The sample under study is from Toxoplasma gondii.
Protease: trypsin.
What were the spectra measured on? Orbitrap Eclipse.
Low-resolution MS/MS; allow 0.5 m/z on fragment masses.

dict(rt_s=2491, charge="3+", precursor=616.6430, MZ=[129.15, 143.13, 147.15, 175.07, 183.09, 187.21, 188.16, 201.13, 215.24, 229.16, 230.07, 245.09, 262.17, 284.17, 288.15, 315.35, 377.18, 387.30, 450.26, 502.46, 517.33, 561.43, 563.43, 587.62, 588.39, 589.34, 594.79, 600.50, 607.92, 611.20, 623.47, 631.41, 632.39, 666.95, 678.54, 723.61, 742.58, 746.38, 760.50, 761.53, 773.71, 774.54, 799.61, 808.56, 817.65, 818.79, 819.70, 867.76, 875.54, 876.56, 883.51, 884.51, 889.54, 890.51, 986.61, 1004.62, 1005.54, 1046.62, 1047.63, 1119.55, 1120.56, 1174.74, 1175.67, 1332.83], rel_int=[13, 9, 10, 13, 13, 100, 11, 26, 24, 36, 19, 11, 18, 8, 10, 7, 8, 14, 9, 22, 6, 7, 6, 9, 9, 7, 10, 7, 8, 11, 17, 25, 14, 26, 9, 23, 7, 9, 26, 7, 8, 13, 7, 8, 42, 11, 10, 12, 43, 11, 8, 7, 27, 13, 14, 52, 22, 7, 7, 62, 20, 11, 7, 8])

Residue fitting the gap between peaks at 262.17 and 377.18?
Delta = 115.01; match: aspartate (D) (residue mass 115.03).

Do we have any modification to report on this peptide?
No modifications to list.

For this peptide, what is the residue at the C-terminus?
Lysine, written K.

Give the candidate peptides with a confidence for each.
TISTLSAGAYHNAAIDDK (very strong)

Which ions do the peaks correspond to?
y1-H2O (129.15), y1 (147.15), a2 (187.21), b2 (215.24), y2-NH3 (245.09), y2 (262.17), b3-H2O (284.17), y3 (377.18), y5 (561.43), y11++ (587.62), y12++ (623.47), y13++ (666.95), y14++ (723.61), y7 (746.38), y16-H2O++ (808.56), y16++ (817.65), y8 (883.51), y9 (1046.62), y11 (1174.74), y11 iso1 (1175.67), y13 (1332.83)

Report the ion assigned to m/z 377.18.
The annotation at m/z 377.18 is y3, which stands for the last 3 residues (DDK), charge 1+.

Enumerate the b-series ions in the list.
b2.